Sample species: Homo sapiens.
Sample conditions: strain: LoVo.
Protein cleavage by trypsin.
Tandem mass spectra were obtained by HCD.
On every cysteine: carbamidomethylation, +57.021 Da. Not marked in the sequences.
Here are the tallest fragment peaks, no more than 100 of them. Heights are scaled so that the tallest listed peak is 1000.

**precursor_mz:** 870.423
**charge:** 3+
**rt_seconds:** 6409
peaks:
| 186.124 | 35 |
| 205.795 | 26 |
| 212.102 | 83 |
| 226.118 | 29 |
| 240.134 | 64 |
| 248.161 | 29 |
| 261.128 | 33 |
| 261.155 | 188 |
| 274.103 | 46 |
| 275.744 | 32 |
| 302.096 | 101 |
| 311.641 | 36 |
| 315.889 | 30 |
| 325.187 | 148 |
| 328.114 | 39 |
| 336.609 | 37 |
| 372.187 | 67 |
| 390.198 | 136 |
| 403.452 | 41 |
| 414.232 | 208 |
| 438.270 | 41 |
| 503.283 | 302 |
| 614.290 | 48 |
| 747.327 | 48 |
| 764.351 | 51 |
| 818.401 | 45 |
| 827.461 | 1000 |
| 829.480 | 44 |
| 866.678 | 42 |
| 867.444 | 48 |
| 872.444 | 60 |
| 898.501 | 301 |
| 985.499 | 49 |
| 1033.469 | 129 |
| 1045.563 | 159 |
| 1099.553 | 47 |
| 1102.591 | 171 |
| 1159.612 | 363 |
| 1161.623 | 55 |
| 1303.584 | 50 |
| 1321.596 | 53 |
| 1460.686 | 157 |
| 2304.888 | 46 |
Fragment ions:
ion	m/z
y2 +NK	261.16
y3 +E	390.20
y4 +L	503.28
y7 +PNI	827.46
y7^2	414.23
y8 +A	898.50
y9 +F	1045.56
y10 +G	1102.59
y11 +G	1159.61
y14 +GDE	1460.69
b6	764.35
b12	1321.60
y3-18	372.19
b6-17	747.33
b9-17	1033.47
b12-18	1303.58
internal-GK	186.12
internal-PN	212.10
internal-GDE	302.10
internal-PNI	325.19
internal-PNIL	438.27
Proposed sequence: (+43.01)-EKYGKDATNVGDEGGFAPNILENK, probability 0.85
Calculated monoisotopic mass: 2608.2405 Da
Intensity explained: 80%
Backbone bonds with an ion: 11 of 23
Neutral mass: 2608.247 Da